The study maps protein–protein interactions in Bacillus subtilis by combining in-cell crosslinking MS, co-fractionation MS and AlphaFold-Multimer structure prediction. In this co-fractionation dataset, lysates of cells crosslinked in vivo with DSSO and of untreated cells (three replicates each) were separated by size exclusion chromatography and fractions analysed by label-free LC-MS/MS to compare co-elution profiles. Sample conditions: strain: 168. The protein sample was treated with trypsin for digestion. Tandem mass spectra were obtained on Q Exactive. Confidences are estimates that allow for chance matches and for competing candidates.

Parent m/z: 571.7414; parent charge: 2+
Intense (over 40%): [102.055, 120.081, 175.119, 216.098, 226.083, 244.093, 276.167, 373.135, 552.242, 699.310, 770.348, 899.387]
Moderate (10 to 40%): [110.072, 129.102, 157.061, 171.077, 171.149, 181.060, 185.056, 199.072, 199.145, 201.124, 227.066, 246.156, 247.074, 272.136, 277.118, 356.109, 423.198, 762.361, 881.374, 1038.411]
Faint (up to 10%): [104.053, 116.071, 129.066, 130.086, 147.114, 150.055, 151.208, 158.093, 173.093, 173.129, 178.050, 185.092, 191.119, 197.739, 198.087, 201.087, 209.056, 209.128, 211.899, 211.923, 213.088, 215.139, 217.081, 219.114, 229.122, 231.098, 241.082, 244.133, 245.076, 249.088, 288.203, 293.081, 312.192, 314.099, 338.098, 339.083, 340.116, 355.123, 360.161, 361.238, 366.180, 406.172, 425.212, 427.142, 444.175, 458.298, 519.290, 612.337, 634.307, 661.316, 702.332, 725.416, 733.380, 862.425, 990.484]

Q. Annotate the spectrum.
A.
mz,ion
175.119,y1
699.310,y5
770.348,y6
899.387,y7
244.093,b2
373.135,b3
444.175,b4
158.093,y1-NH3
881.374,y7-H2O
226.083,b2-H2O
227.066,b2-NH3
355.123,b3-H2O
356.109,b3-NH3
427.142,b4-NH3
216.098,a2
173.093,internal EA-CO
201.087,internal EA
102.055,imm E
104.053,imm M

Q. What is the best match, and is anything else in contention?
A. {"DQEAVDM[Oxidation]YR": 0.95}

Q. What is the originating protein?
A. 2-oxoisovalerate dehydrogenase subunit alpha (bfmBAA, P37940), residues 13 to 21.